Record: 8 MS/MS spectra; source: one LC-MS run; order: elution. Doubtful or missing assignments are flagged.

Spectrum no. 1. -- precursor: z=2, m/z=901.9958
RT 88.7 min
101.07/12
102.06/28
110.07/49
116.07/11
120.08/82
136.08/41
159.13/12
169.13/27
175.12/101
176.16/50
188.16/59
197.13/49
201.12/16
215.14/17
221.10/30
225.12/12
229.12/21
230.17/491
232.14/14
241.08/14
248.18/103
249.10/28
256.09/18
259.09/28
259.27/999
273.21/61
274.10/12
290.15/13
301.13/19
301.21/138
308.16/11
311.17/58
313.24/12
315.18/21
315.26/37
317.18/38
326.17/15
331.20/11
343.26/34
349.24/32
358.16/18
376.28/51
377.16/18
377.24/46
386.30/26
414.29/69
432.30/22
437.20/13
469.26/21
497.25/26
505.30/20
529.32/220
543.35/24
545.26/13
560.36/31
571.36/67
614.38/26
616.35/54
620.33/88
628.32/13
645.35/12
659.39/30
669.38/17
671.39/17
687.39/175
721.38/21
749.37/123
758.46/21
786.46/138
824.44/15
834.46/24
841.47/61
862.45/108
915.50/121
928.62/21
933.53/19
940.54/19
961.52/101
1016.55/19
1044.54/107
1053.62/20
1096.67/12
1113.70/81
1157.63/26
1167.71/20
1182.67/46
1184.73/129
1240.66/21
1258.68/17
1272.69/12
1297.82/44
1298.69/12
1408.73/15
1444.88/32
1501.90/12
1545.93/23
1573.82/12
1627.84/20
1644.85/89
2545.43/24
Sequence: (tmt)-FQDEIVPVNWIGR isolated at M+1
Reliability: 99%
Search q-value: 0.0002
Fragment ions: Q immonium at 101.07, E immonium at 102.06, F immonium at 120.08, y1 at 175.12, intact tag at 230.17, y2 at 232.14, a1 at 349.24, b1 at 377.24, b2 at 505.30, b3 at 620.33, y5-NH3 at 628.32, y5 at 645.35, a4 at 721.38, b4 at 749.37, y7-NH3 at 824.44, a5 at 834.46, y7 at 841.47, b5 at 862.45, a6 at 933.53, y8 at 940.54, b6 at 961.52, y9 at 1053.62, y10 at 1182.67, y12-NH3 at 1408.73

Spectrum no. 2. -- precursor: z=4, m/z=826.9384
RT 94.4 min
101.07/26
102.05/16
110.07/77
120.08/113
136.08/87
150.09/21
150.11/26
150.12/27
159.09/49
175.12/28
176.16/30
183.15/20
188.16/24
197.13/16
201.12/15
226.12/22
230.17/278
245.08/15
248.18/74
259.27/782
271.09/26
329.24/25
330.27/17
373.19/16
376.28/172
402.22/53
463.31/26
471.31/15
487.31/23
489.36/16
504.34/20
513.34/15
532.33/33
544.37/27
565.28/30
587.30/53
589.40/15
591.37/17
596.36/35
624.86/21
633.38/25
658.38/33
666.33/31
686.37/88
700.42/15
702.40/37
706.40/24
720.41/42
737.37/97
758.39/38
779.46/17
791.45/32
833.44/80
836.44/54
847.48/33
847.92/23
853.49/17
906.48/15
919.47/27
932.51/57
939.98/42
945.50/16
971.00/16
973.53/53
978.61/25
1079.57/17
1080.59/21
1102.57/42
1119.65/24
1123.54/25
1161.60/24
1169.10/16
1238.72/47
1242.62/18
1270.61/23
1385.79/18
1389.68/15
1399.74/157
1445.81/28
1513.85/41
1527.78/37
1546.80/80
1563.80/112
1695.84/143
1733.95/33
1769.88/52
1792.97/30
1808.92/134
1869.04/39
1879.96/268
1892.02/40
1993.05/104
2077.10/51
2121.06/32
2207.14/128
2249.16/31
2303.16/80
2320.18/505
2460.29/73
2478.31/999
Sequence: (tmt)-VSAGEDDTSK(tmt)DMLALVDELASM(ox)SSK(tmt) isolated at M+2
Reliability: 75%
Fragment ions: E immonium at 102.05, intact tag at 230.17, b1 at 329.24, y1 at 376.28, y2 at 463.31, b3 at 487.31, y3-H2O at 532.33, y4-CH4SO at 633.38, y5-CH4SO at 720.41, y6-CH4SO at 791.45, b12^2 at 847.92, y15-NH3^2 at 919.47, b14^2 at 939.98, y8-H2O at 1079.57, b11 at 1563.80

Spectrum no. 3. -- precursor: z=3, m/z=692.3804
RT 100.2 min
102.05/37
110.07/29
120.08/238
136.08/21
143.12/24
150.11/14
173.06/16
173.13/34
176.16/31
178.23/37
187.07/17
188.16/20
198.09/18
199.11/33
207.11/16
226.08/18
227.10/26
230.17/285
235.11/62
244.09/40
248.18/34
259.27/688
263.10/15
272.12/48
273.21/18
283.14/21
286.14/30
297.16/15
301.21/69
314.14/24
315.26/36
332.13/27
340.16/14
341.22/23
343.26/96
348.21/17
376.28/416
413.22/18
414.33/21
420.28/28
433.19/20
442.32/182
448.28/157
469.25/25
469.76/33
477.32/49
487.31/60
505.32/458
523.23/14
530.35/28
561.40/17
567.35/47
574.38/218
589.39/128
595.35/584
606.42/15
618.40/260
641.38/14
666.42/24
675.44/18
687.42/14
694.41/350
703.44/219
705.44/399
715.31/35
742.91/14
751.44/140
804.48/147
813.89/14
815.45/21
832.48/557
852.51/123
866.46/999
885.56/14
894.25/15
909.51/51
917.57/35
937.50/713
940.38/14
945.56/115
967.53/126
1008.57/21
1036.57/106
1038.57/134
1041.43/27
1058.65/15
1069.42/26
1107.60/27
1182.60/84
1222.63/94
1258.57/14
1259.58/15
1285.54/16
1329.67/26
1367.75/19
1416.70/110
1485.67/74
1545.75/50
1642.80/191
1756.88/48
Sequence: (tmt)-AFFVGDAVADFSLEK(tmt) isolated at M+1
Reliability: 99%
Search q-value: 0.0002
Fragment ions: E immonium at 102.05, F immonium at 120.08, internal GD at 173.06, internal DA at 187.07, internal FS-CO at 207.11, intact tag at 230.17, internal FS at 235.11, internal GDA at 244.09, internal DF at 263.10, internal VGD at 272.12, a1 at 273.21, internal DAV at 286.14, b1 at 301.21, y1 at 376.28, a2 at 420.28, b2 at 448.28, y2-H2O at 487.31, y2 at 505.32, a3 at 567.35, b3 at 595.35, y3 at 618.40, a4 at 666.42, y4-H2O at 687.42, b4 at 694.41, y4 at 705.44, b5 at 751.44, y5 at 852.51, b6 at 866.46, a7 at 909.51, b7 at 937.50, y6 at 967.53, a8 at 1008.57, b8 at 1036.57, y7 at 1038.57, b9 at 1107.60, b10 at 1222.63

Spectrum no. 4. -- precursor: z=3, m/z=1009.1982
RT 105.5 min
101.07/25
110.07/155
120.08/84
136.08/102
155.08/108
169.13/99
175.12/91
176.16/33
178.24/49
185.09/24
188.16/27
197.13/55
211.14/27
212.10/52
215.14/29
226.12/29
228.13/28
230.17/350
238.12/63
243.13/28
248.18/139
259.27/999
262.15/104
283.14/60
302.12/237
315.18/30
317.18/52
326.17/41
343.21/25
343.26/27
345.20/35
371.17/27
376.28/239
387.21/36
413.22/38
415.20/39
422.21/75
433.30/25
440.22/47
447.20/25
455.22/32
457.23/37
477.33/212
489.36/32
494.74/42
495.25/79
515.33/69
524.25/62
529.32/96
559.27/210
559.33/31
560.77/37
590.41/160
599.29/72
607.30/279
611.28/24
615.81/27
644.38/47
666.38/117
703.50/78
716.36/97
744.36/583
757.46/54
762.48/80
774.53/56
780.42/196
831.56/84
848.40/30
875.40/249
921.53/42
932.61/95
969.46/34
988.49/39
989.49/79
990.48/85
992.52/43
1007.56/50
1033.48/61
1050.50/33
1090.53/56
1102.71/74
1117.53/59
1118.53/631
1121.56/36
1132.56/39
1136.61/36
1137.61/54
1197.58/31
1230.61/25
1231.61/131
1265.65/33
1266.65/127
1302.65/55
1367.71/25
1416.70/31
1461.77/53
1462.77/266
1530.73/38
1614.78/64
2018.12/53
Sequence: (tmt)-DFDHMLEIANNTEYGLTGALLTK(tmt) isolated at M+1
Reliability: 70%
Also possible: (tmt)-DFDHMLEIAN(deam)NTEYGLTGALLTK(tmt) (confidence 20%); (tmt)-DFDHMLEIANN(deam)TEYGLTGALLTK(tmt) (confidence 10%)
The extra dalton could be deamidation or an isotope peak.
Fragment ions (best match): H immonium at 110.07, F immonium at 120.08, Y immonium at 136.08, intact tag at 230.17, b1 at 345.20, y1 at 376.28, internal IANN at 413.22, y2 at 477.33, b6^2 at 494.74, b6^2 M+1 at 495.25, b7^2 at 559.27, y3 at 590.41, b3 at 607.30, b8^2 at 615.81, y4 at 703.50, a4 at 716.36, b4 at 744.36, y5 at 774.53, y6 at 831.56, b5 at 875.40, y7 at 932.61, b6 at 988.49, b6 M+1 at 989.49, y9 at 1102.71, b7 at 1117.53, b7 M+1 at 1118.53, b8 at 1230.61, b8 M+1 at 1231.61, b21-H2O^2 at 1265.65

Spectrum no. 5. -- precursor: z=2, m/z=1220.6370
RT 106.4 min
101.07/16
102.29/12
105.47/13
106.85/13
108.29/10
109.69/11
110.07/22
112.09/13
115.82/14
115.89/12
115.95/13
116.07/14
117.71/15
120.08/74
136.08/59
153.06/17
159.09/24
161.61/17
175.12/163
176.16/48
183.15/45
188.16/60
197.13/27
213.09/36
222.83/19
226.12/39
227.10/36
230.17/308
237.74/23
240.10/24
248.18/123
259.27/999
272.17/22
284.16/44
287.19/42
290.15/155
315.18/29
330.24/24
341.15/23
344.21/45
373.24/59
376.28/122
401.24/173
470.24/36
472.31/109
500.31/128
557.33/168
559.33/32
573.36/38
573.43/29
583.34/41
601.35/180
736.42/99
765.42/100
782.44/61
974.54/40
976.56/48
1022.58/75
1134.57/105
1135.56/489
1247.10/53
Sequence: (tmt)-GNVTYPITIDPSVWIFDDR isolated at M+3
Reliability: 85%
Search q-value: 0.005
Fragment ions: R-NH3 immonium at 112.09, F immonium at 120.08, Y immonium at 136.08, W immonium at 159.09, y1 at 175.12, intact tag at 230.17, internal PSV at 284.16, b1 at 287.19, y2 at 290.15, a2 at 373.24, b2 at 401.24, internal PSVW at 470.24, a3 at 472.31, b3 at 500.31, a4 at 573.36, b4-H2O at 583.34, b4 at 601.35, b7 at 974.54, y9 at 1134.57, y9 M+1 at 1135.56

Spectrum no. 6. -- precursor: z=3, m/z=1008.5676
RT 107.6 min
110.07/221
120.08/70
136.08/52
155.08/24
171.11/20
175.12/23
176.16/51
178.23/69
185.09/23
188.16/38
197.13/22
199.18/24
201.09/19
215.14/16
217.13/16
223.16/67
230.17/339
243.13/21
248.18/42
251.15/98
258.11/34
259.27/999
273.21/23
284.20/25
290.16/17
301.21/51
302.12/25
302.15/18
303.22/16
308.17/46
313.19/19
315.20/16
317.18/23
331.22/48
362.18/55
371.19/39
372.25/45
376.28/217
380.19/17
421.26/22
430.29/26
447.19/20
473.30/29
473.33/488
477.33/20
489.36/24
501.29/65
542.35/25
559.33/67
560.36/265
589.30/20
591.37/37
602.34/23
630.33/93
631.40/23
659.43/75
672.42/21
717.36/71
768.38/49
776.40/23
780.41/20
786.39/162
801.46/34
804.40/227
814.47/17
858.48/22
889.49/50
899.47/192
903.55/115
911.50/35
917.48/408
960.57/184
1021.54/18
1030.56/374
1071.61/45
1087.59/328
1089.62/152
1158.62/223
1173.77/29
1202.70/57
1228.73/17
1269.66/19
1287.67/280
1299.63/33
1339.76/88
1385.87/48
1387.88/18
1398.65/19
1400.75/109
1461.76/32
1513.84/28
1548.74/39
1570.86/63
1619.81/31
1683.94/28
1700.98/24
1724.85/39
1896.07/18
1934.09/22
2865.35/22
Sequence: (tmt)-AAEESSLLGAELLGIHLEGPFVSPK(tmt) isolated at M+1
Reliability: 99%
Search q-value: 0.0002
Fragment ions: H immonium at 110.07, F immonium at 120.08, internal GP at 155.08, internal LG at 171.11, internal SP at 185.09, internal AE at 201.09, internal EL-CO at 215.14, internal IH-CO at 223.16, intact tag at 230.17, internal EL at 243.13, internal IH at 251.15, internal GAE at 258.11, a1 at 273.21, internal LLG at 284.20, b1 at 301.21, internal GPF at 302.15, internal GIH at 308.17, internal HLE-H2O at 362.18, internal LGAE at 371.19, b2 at 372.25, y1 at 376.28, internal HLE at 380.19, internal LGIH at 421.26, a3 at 473.30, y2 at 473.33, b3 at 501.29, y3-H2O at 542.35, y3 at 560.36, a4 at 602.34, b4 at 630.33, y4 at 659.43, b5 at 717.36, a6 at 776.40, b6-H2O at 786.39, b6 at 804.40, a7 at 889.49, b7-H2O at 899.47, y6 at 903.55, b7 at 917.48, y7 at 960.57, b8 at 1030.56, y8-H2O at 1071.61, b9 at 1087.59, y8 at 1089.62, b10 at 1158.62, y9 at 1202.70, b11-H2O at 1269.66, b11 at 1287.67, y10 at 1339.76, b12 at 1400.75, b13 at 1513.84, b14 at 1570.86, b15 at 1683.94, b17 at 1934.09

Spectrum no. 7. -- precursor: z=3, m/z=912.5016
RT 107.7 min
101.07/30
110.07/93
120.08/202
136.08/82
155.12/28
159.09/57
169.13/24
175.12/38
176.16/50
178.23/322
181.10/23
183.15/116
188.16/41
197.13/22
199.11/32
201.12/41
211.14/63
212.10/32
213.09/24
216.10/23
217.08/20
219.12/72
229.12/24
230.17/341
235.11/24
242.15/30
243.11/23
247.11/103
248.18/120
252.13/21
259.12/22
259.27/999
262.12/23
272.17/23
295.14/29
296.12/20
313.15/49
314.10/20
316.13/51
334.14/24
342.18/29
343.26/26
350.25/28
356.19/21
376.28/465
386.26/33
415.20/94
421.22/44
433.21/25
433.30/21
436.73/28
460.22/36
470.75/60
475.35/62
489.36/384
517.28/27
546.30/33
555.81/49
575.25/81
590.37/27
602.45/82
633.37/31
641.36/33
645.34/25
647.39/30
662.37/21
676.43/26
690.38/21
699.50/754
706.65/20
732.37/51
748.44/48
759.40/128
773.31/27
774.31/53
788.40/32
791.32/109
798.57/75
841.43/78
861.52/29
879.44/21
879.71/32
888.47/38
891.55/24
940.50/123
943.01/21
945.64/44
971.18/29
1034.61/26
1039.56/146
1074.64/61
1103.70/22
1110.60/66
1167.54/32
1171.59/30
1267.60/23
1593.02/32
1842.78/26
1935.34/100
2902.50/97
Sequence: M(ox)VSVIQNVPTNFDTDLFVPIIK(tmt)
Reliability: 99%
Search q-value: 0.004
Fragment ions: Q immonium at 101.07, F immonium at 120.08, a2 at 219.12, intact tag at 230.17, b2 at 247.11, internal PTN-H2O at 295.14, internal PTN at 313.15, b3-H2O at 316.13, b3 at 334.14, internal QNV at 342.18, y4^2 at 350.25, internal IQN at 356.19, y1 at 376.28, b4-H2O at 415.20, b4 at 433.21, internal PTNF at 460.22, y2 at 489.36, b5 at 546.30, internal PTNFD at 575.25, y3 at 602.45, y4 at 699.50, b7 at 788.40, y5 at 798.57, y6 at 945.64

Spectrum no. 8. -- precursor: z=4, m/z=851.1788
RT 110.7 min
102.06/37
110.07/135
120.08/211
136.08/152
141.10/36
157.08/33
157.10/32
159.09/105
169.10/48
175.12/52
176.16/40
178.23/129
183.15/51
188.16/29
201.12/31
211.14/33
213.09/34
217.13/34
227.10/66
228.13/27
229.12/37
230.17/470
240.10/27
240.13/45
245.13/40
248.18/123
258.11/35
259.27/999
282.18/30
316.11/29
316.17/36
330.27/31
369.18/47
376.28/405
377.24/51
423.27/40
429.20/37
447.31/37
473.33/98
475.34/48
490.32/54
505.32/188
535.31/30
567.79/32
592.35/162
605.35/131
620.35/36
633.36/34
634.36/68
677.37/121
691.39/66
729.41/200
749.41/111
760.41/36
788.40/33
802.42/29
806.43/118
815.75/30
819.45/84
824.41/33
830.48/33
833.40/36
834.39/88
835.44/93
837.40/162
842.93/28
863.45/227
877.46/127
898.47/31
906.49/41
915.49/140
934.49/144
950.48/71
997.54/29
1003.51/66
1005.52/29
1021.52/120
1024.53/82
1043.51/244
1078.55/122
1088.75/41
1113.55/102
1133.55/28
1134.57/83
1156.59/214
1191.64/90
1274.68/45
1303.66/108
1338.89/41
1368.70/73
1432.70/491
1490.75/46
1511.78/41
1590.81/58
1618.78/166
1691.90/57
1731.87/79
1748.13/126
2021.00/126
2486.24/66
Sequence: (tmt)-FIDSGNASPAFNM(ox)ALDEALLYWHSEK(tmt) isolated at M+1
Reliability: 60%
Also possible: (tmt)-FIDSGNASP(ox)AFNMALDEALLYWHSEK(tmt) isolated at M+1 (confidence 30%)
The peaks do not settle the modification site.
Fragment ions (best match): E immonium at 102.06, H immonium at 110.07, F immonium at 120.08, Y immonium at 136.08, W immonium at 159.09, intact tag at 230.17, internal DEA at 316.11, internal PAF at 316.17, y1 at 376.28, b1 at 377.24, internal ALDE at 429.20, b2 at 490.32, y2 at 505.32, y3 at 592.35, b3 at 605.35, y4 at 729.41, b5 at 749.41, b6 at 863.45, y5-NH3 at 898.47, a7 at 906.49, y5 at 915.49, b7 at 934.49, b8-H2O at 1003.51, b8 at 1021.52, y6 at 1078.55, y17-NH3^2 at 1133.55, y7 at 1191.64, b12-H2O at 1432.70, b21 at 2486.24

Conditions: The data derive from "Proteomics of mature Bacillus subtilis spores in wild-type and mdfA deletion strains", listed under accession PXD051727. The sample comes from Bacillus subtilis PY79. The sample: strain: PY79; material: mature spores; extract: high pH reversed-phase peptide fraction; fraction: 5. Digestion protease: trypsin. Spectrometer: Orbitrap Fusion.